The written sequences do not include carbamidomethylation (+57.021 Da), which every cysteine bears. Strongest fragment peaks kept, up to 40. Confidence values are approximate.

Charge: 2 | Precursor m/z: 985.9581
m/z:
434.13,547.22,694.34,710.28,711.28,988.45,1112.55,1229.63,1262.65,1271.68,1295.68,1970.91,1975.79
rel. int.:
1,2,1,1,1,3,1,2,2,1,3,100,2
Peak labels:
| m/z | ion |
|---|---|
| 694.34 | y6 |
| 434.13 | b4 |
| 547.22 | b5 |
| 710.28 | b6 |
| 1970.91 | precursor |
Putative peptide: GSCEIYPQTIQHNPNGR [good, 90%]
Formula: C82H127N27O28S | Calculated mass: 1969.9065 Da | Error: -2.4 ppm | Intensity explained: 87% | Cleavages seen: 4 of 16 | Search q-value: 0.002 | Species: Homo sapiens | Specificity: one end was not made by the enzyme

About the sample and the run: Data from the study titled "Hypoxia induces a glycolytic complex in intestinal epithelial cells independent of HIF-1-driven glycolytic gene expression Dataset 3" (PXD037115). The sample derives from Homo sapiens. The sample: strain: Caco-2; material: cells. The protein sample was treated with trypsin for digestion. Data acquired on Q Exactive. Processing: isotope clusters collapsed and converted to charge 1; other peaks left as measured.